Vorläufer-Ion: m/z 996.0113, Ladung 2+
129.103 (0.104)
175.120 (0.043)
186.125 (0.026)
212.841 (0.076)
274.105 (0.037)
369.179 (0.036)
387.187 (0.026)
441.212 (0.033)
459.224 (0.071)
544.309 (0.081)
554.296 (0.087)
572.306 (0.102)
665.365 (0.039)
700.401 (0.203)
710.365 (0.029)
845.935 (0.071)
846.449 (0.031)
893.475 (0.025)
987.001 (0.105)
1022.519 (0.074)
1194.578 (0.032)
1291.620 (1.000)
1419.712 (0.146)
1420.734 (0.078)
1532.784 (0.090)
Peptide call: GKDGTLKPGDEVEVYVER [very strong]
Theoretical neutral mass: 1990.0007 Da
Explained intensity: 88%
Cleavages seen: 10 of 17
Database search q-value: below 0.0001
Protein's organism: Brucella abortus
Measured neutral mass: 1990.008 Da
Residues whose order the peaks leave open: G1-K2, G4-T5, G9-D10, V12-E13, V14-E17
Ions assigned: 175.120: y1, 665.365: y5, 893.475: y7, 1022.519: y8, 1194.578: y10, 1291.620: y11, 1419.712: y12, 710.365: y12 2+, 1532.784: y13, 845.935: y15 2+, 186.125: b2, 459.224: b5, 572.306: b6, 700.401: b7, 441.212: b5-H2O, 554.296: b6-H2O, 544.309: a6, 987.001: p-H2O 2+, 274.105: int DGT, 387.187: int DGTL

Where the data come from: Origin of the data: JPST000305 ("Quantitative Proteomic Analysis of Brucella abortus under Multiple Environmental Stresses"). Taxonomy: Brucella abortus. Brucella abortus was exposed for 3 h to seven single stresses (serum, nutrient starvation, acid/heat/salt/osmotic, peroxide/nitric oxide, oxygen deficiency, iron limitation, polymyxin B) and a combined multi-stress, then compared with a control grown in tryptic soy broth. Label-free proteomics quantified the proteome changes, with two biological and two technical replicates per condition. Enzyme used for proteolysis: trypsin. Spectra were acquired on Q Exactive.